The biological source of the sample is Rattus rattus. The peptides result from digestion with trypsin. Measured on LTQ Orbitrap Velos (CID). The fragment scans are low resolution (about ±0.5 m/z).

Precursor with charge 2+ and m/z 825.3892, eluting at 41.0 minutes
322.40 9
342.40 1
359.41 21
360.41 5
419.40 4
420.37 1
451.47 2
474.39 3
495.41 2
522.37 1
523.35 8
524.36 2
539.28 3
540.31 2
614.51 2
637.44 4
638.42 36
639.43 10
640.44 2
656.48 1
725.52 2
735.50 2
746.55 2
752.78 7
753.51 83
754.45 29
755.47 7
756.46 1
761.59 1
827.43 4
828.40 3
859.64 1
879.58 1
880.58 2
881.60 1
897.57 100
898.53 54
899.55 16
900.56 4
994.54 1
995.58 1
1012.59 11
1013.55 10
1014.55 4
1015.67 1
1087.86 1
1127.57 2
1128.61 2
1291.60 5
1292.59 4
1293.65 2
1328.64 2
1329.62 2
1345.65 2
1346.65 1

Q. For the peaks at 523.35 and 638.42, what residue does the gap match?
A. Subtraction gives 115.07, which matches the residue mass of aspartate (D) (115.03).

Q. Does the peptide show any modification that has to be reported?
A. Modified: yes (an iTRAQ 8-plex tag on the N-terminus and dioxidation on W1).

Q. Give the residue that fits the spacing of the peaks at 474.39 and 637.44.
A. The spacing of 163.05 matches tyrosine (Y), whose residue mass is 163.06.

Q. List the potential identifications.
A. [+304.2054]-W[+31.9898]DDPYYDIAR
Assignment confidence: highly likely, 90%

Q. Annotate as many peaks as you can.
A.
* 359.41 = y3
* 360.41 = y3 isotope
* 474.39 = y4
* 495.41 = a1
* 523.35 = b1
* 524.36 = b1 isotope
* 637.44 = y5
* 638.42 = b2
* 639.43 = b2 isotope
* 753.51 = b3
* 754.45 = b3 isotope
* 880.58 = y7-NH3
* 881.60 = y7-NH3 isotope
* 897.57 = y7
* 898.53 = y7 isotope
* 1012.59 = y8
* 1291.60 = b7
* 1292.59 = b7 isotope